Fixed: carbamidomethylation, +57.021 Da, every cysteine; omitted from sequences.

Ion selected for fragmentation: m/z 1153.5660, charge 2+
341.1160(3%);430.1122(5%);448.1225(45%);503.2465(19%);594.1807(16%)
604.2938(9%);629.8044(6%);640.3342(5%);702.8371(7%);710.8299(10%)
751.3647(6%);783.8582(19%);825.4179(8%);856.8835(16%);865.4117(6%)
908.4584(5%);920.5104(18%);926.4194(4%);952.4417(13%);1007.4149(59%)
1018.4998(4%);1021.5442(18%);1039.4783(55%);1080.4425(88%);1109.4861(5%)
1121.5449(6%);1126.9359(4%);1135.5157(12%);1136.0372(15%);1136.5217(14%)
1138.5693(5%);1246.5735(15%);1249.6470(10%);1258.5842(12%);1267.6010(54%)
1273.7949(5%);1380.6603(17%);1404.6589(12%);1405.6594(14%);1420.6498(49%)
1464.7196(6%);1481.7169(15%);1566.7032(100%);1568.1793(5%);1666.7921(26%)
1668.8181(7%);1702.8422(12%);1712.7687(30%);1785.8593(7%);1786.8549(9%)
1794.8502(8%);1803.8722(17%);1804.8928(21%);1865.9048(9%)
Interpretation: AGAAVAAQGQTIDISSNFTPDGSK
Confidence in the match: 99%
Other contenders: none found
Elemental formula: C97H156N28O37; Error: -0.5 ppm; Intensity explained: 37%; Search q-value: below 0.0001; Measured neutral mass: 2305.117 Da; Stretches of unproven order: A1-A4, V5-A6, G9-Q10, D13-I14, P20-K24
Assignments: 503.2465: y5; 604.2938: y6; 640.3342: b8; 751.3647: y7; 825.4179: b10; 865.4117: y8; 908.4584: b11-H2O; 952.4417: y9; 1018.4998: y20++; 1021.5442: b12-H2O; 1039.4783: y10; 1135.5157: y11-NH3; 1136.5217: y11-NH3 M+1; 1249.6470: b14-H2O; 1267.6010: y12; 1380.6603: y13; 1481.7169: y14; 1666.7921: y16; 1702.8422: b18; 1785.8593: b19-H2O; 1786.8549: b19-NH3; 1794.8502: y17; 1803.8722: b19; 1865.9048: y18

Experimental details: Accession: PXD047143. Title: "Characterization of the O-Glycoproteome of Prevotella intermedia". Taxonomy: Prevotella intermedia ATCC 25611 = DSM 20706. The proteins underwent trypsin digestion. The mass spectrometer was Orbitrap Fusion Lumos.